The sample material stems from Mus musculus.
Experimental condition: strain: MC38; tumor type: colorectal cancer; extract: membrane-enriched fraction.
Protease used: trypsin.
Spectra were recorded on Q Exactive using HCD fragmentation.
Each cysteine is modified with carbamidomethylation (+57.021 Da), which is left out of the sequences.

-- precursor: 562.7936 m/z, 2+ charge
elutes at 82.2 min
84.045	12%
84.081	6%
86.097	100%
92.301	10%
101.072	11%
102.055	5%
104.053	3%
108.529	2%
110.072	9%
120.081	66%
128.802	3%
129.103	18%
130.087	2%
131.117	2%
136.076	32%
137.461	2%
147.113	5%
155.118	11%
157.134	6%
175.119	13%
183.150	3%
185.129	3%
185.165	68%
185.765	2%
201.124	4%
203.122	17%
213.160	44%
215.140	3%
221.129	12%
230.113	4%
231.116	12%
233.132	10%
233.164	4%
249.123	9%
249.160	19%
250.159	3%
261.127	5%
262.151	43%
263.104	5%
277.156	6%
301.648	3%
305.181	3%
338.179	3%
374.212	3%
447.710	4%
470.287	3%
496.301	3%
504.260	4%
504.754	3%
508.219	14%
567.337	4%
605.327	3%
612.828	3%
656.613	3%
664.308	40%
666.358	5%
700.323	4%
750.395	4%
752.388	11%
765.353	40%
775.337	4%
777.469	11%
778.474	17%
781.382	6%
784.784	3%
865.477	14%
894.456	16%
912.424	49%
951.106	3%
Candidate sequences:
* VLFTGVMDSR (prob. 99%)
PTMs: none
Mass error: +2.7 ppm
Explained intensity: 61%
Bonds covered: 6 of 9
Protein match: Mediator of DNA damage checkpoint protein 1 (Mdc1, Q5PSV9)
Position in protein: 1513-1522
Organism: Mus musculus
Neutral mass: 1123.573 Da
Stretches of unproven order: V1-L2, G5-V6, M7-D8
Interpreted peaks: y1 175.12 | y2 262.15 | y4 508.22 | y6 664.31 | y7 765.35 | y8 912.42 | b2 213.16 | y8-H2O++ 447.71 | a2 185.17 | VM-CO internal 203.12 | FT-CO internal 221.13 | VM internal 231.12 | FT internal 249.12 | L/I immonium 86.10 | M immonium 104.05 | F immonium 120.08